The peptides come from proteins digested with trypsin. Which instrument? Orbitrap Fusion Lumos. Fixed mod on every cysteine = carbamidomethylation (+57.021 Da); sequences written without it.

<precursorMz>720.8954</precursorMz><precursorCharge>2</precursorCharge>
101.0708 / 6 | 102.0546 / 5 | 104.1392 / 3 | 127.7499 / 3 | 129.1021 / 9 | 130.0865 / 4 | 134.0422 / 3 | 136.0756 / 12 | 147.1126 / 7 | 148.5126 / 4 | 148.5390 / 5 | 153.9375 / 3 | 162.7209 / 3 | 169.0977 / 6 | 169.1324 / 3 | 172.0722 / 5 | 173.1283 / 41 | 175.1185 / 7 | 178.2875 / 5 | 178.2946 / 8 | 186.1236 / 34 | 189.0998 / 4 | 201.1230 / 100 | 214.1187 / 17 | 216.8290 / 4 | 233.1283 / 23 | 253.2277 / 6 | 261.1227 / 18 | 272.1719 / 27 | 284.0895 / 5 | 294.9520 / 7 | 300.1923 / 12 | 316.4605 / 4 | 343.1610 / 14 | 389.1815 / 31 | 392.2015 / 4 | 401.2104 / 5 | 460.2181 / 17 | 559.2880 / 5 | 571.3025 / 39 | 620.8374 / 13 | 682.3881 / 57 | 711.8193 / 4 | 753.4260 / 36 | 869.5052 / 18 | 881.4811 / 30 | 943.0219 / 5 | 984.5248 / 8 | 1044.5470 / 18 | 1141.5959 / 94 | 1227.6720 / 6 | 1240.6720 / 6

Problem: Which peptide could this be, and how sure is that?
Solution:
1) TVVPYQAPLAEPR, 99%

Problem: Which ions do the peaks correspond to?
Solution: 101.0708 is Q immonium, 102.0546 is E immonium, 136.0756 is Y immonium, 169.0977 is int. AP, 173.1283 is a2, 175.1185 is y1, 201.1230 is b2, 233.1283 is int. PY-CO, 261.1227 is int. PY, 272.1719 is y2, 300.1923 is b3, 389.1815 is int. PYQ, 401.2104 is y3, 460.2181 is int. PYQA, 571.3025 is y10++, 620.8374 is y11++, 682.3881 is y6, 753.4260 is y7, 881.4811 is y8, 1044.5470 is y9, 1141.5959 is y10, 1240.6720 is y11